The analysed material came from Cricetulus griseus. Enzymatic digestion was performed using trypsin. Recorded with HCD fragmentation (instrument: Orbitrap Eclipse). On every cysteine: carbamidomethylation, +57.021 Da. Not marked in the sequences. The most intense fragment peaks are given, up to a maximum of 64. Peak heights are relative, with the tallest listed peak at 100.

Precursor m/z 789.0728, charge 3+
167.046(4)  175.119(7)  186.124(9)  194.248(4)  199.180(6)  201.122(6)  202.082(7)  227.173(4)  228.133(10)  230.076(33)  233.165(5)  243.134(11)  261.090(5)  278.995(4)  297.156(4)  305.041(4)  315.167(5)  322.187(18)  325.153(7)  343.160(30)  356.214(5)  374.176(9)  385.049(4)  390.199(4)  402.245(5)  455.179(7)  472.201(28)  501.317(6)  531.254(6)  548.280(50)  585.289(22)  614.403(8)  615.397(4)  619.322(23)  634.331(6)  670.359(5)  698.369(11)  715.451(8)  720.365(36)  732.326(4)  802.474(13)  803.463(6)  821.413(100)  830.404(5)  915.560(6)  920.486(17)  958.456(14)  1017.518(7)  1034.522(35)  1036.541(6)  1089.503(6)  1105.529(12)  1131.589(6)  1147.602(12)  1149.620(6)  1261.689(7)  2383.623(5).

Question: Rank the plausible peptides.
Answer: NDIEILMEFLLNVTTAPEFR
Confidence: 0.99

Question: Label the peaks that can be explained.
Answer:
175.119  y(1)
322.187  y(2)
548.280  y(4)
619.322  y(5)
720.365  y(6)
821.413  y(7)
920.486  y(8)
1034.522  y(9)
1147.602  y(10)
230.076  b(2)
343.160  b(3)
472.201  b(4)
585.289  b(5)
698.369  b(6)
958.456  b(8)
1105.529  b(9)
531.254  y(4)-NH3
325.153  b(3)-H2O
455.179  b(4)-NH3
202.082  a(2)
315.167  a(3)
199.180  int IL-CO
201.122  int VT
227.173  int IL
228.133  int LN
243.134  int IE
261.090  int ME
374.176  int LME
390.199  int EFL